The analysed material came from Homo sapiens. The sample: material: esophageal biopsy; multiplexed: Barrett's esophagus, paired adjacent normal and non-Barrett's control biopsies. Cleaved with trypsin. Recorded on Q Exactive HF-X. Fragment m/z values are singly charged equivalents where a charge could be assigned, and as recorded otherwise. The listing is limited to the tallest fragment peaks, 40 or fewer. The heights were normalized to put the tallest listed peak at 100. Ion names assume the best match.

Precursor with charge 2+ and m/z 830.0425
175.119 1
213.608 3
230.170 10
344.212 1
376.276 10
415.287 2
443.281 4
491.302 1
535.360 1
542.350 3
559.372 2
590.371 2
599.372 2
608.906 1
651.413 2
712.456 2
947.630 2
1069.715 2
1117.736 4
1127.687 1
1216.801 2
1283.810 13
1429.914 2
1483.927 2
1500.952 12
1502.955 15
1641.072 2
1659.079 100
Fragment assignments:
376.276,y1 +K[+229.1629]
491.302,y2 +D
590.371,y3 +V
947.630,y4 +K[+229.1629]
1117.736,y6 +GI
559.372,y6²⁺
1216.801,y7 +V
608.906,y7²⁺
344.212,b2 +[+229.1629]-GG
443.281,b3 +V
542.350,b4 +V
599.372,b5 +G
712.456,b6 +I
1069.715,b7 +K[+229.1629]
535.360,b7²⁺
1283.810,b9 +VD
415.287,a3
1659.079,precursor
230.170,cleaved tag
Peptide candidates:
1. [+229.1629]-GGVVGIK[+229.1629]VDK[+229.1629] | very strong
Chemical formula: C67[13C]12H138N15[15N]3O19; Calculated monoisotopic mass: 1658.0699 Da; Mass error: +0.3 ppm; Explained intensity: 81%; Bond coverage: 8 of 9; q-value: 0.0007; Protein: Fructose-bisphosphate aldolase A (ALDOA, P04075); Taxon: Homo sapiens; Observed mass: 1658.070 Da; Residues whose order the peaks leave open: G1-G2